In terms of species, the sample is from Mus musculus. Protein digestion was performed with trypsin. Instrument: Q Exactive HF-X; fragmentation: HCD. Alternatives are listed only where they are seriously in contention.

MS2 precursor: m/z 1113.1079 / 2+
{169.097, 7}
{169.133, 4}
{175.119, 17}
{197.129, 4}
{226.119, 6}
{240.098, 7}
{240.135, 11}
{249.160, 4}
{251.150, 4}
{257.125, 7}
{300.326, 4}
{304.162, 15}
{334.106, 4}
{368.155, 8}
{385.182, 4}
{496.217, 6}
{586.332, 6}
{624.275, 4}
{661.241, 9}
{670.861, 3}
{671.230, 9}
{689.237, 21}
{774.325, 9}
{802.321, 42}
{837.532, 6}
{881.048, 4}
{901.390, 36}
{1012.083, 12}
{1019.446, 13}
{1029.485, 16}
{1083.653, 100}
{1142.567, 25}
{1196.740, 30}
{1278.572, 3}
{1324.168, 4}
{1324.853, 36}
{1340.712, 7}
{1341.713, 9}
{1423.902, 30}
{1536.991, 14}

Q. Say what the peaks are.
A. y1 +R 175.119, y11 1083.653, y12 +I 1196.740, y14 +VK 1423.902, y15 +L 1536.991, y16++ +H 837.532, y17++ +S 881.048, y19++ +MM 1012.083, b3 +SDM 334.106, b6 +MSH 689.237, b7 +L 802.321, b8 +V 901.390, b9 +K 1029.485, b10 +I 1142.567, b6-H2O 671.230, a6 661.241, a7 774.325, int. HL 251.150

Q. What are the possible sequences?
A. SDMMSHLVKIPGIIISASAVR
Estimated confidence: secure, 99%

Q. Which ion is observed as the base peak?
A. The ion y11 gives the peak at m/z 1083.653; it corresponds to the last 11 residues (PGIIISASAVR), charge 1+.